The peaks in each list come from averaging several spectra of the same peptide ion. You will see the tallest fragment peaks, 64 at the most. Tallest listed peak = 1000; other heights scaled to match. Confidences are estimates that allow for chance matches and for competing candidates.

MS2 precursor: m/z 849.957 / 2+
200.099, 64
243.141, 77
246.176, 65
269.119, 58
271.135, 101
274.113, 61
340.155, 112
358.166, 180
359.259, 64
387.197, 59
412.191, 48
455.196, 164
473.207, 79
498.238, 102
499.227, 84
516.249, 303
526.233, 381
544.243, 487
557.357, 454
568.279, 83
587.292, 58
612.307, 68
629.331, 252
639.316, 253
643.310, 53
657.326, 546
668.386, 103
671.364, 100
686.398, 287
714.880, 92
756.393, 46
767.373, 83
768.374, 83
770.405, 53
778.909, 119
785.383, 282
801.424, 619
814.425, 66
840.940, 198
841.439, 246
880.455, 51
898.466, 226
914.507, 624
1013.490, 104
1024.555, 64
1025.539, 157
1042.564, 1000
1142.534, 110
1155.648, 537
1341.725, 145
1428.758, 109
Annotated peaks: 246.176 [y2 +VK]; 359.259 [y3 +L]; 557.357 [y5 +PT]; 686.398 [y6 +E]; 801.424 [y7 +D]; 914.507 [y8 +L]; 1042.564 [y9 +Q]; 1155.648 [y10 +I]; 1341.725 [y11 +W]; 671.364 [y11^2]; 1428.758 [y12 +S]; 714.880 [y12^2]; 778.909 [y14^2 +GA]; 814.425 [y15^2 +A]; 200.099 [b3 +AAG]; 271.135 [b4 +A]; 358.166 [b5 +S]; 544.243 [b6 +W]; 657.326 [b7 +I]; 785.383 [b8 +Q]; 898.466 [b9 +L]; 1013.490 [b10 +D]; 1142.534 [b11 +E]; 668.386 [y6-H2O]; 1024.555 [y9-H2O]; 1025.539 [y9-NH3]; 340.155 [b5-H2O]; 526.233 [b6-H2O]; 639.316 [b7-H2O]; 767.373 [b8-H2O]; 880.455 [b9-H2O]; 243.141 [a4]; 516.249 [a6]; 629.331 [a7]; 840.940 [precursor-H2O^2]; 841.439 [precursor-NH3^2]; 274.113 [int. SW]; 387.197 [int. SWI]; 768.374 [b8-H2O 13C]
Peptide matches:
1. AAGASWIQLDEPTLVK, probability 0.99
Mods: none; Chemical formula: C77H123N19O24; Calculated mass: 1697.8988 Da; Share of listed intensity explained: 91%; Cleavages seen: 13 of 15

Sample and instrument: The analysed material came from Zea mays. Fragmented by CID.